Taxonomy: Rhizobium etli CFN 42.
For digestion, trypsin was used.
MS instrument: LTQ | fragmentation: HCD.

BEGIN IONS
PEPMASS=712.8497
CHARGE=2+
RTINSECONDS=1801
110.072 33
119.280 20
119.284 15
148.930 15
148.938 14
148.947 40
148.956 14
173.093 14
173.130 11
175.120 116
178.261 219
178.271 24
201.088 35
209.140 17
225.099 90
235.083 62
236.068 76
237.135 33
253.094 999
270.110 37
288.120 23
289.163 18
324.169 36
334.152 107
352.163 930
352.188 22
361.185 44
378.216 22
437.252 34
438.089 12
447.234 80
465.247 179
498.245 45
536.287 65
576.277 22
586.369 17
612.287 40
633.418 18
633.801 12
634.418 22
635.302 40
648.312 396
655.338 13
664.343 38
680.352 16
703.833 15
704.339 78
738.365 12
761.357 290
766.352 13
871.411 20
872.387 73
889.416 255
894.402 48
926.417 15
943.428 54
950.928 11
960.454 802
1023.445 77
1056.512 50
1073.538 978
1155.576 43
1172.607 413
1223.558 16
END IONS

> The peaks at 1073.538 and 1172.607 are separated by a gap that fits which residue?
The spacing of 99.069 matches valine (V), whose residue mass is 99.068.

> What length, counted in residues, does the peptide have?
It contains 13 residues.

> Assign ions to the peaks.
175.120 y1, 447.234 y4, 576.277 y5, 704.339 y6, 761.357 y7, 889.416 y8, 960.454 y9, 1073.538 y10, 1172.607 y11, 655.338 y12++, 253.094 b2, 352.163 b3, 465.247 b4, 536.287 b5, 664.343 b6, 361.185 b7++, 871.411 y8-H2O, 872.387 y8-NH3, 943.428 y9-NH3, 1056.512 y10-NH3, 1155.576 y11-NH3, 235.083 b2-H2O, 334.152 b3-H2O, 225.099 a2, 324.169 a3, 437.252 a4, 209.140 int HV-CO, 237.135 int HV, 110.072 imm H

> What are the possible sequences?
DHVIAQGQENSAR, 99%

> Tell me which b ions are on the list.
b2, b3, b4, b5, b6 and b7.

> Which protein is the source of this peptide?
Plasmid partitioning protein RepBb (repBb, Q2K287), residues 155 to 167.

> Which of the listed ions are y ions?
y1, y4, y5, y6, y7, y8, y9, y10, y11 and y12.